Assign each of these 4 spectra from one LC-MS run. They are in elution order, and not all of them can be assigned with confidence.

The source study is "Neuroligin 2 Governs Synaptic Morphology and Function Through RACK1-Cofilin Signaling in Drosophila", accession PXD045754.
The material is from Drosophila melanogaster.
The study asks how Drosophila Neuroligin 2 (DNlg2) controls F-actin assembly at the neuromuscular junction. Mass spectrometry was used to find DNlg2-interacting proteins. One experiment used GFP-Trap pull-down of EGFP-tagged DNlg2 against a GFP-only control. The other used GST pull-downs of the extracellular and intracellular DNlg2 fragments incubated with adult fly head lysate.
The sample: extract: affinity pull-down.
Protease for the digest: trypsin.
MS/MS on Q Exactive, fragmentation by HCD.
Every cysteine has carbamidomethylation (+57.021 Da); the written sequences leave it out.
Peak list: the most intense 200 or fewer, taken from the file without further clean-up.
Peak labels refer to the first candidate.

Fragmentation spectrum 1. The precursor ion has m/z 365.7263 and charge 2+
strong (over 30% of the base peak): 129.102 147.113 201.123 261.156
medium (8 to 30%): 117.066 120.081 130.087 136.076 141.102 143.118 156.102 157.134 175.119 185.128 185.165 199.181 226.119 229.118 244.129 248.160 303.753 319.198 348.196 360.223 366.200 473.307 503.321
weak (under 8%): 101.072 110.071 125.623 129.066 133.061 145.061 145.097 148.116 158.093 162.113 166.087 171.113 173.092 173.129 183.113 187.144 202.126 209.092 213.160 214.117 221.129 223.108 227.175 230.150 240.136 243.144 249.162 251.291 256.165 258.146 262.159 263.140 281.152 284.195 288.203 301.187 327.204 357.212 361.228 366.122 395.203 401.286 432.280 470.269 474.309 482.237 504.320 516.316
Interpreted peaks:
ion	m/z
y1 +K	147.113
y2 +N	261.156
y3 +V	360.223
y4 +L	473.307
b2 +SG	145.061
b3 +I	258.146
y1-H2O	129.102
y1-NH3	130.087
y2-H2O	243.144
y2-NH3	244.129
b3-H2O	240.136
a2	117.066
a3	230.150
parent-NH3++	357.212
int(GIL)	284.195
int(LVN)	327.204
y1 M+1	148.116
y2 M+1	262.159
y3 M+1	361.228
y4 M+1	474.309
Rank 1: SGILVNK
Conf.: likely, 70%
Other possibilities: none in contention

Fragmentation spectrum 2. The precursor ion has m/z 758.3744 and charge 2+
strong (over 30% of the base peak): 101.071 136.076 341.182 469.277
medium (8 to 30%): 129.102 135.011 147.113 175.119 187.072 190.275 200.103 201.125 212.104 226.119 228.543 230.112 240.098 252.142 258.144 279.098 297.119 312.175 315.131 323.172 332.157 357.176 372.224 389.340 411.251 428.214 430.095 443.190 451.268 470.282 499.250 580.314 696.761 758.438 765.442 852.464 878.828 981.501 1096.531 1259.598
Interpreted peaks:
ion	m/z
y1 +K	147.113
y3 +PQ	372.224
y4 +P	469.277
b2 +AD	187.072
b3 +Q	315.131
b4 +Q	443.190
y1-H2O	129.102
y2-NH3	258.144
y4-H2O	451.268
y5-H2O	580.314
b3-H2O	297.119
int(PPQ)	323.172
imm(Q)	101.071
imm(Y)	136.076
y4 M+1	470.282
Rank 1: ADQQIAQYEPPQK
Conf.: probable, 95%
Other possibilities: none in contention
Mods: none | Elemental formula: C66H102N18O23 | From protein: Guanine nucleotide-binding protein subunit beta-2 (Gbeta76C, P29829)

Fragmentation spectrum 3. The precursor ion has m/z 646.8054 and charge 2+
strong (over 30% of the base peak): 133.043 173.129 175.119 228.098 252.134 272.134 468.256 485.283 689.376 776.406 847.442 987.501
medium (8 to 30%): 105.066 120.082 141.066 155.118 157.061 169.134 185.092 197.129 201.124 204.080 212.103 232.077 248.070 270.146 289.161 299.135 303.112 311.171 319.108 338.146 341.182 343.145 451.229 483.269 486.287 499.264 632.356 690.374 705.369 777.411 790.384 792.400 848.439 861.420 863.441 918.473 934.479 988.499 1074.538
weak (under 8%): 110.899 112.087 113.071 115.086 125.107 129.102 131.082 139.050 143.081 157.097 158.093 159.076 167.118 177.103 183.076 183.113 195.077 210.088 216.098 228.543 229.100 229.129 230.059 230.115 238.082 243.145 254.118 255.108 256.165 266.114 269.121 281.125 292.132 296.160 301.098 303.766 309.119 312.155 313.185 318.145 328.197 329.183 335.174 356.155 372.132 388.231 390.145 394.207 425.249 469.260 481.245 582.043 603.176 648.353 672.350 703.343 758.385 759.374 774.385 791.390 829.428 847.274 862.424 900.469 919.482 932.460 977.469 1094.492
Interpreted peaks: no assignments
Rank 1: unidentified

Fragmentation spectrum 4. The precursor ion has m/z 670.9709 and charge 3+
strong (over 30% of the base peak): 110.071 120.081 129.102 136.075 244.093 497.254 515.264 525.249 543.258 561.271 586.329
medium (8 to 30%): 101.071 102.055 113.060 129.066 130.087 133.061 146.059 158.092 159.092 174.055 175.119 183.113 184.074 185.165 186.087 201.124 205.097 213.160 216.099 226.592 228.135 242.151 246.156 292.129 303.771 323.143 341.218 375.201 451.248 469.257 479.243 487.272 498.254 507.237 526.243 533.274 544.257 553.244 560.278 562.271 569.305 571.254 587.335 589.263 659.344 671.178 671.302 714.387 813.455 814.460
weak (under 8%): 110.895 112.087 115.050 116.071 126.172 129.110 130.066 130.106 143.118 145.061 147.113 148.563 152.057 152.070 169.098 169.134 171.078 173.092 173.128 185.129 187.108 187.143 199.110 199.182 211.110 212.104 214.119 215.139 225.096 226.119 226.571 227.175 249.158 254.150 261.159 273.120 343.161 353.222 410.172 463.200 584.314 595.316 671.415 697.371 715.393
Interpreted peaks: no assignments
Rank 1: unknown